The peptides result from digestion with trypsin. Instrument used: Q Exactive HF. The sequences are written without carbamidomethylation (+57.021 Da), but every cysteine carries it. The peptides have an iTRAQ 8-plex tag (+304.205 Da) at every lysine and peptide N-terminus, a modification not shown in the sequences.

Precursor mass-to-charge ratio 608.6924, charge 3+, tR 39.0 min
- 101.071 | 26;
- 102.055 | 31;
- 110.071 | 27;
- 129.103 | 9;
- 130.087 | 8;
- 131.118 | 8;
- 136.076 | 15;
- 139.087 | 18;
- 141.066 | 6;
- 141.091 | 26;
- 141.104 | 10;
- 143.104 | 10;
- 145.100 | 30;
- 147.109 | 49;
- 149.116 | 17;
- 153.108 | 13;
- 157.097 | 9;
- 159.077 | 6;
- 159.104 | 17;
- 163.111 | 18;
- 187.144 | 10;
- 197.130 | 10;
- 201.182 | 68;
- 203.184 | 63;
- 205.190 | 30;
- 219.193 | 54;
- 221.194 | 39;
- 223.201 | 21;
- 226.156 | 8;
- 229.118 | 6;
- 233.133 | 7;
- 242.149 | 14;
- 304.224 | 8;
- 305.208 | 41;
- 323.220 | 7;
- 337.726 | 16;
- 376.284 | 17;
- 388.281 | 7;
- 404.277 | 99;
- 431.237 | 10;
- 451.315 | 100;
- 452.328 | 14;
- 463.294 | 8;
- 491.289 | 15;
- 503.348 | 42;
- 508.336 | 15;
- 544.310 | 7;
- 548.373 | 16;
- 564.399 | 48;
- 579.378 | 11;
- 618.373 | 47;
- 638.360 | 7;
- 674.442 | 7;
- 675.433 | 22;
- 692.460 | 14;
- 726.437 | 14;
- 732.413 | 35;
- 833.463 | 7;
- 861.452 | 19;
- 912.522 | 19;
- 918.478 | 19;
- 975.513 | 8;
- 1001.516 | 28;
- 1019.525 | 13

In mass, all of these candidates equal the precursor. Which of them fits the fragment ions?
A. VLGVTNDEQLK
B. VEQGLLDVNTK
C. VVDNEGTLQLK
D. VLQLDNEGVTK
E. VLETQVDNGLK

VVDNEGTLQLK, choice C.

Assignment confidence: almost certain, 99%
Matched peaks: 451.32 y1, 404.28 b1, 564.40 y2, 618.37 b3, 503.35 b2, 305.21 cleaved tag, 732.41 b4, 102.06 immonium E, 1001.52 b7-H2O, 101.07 immonium Q, 675.43 y3-NH3, 861.45 b5, 918.48 b6, 376.28 a1, 692.46 y3, 1019.53 b7, 674.44 y3-H2O, 833.46 a5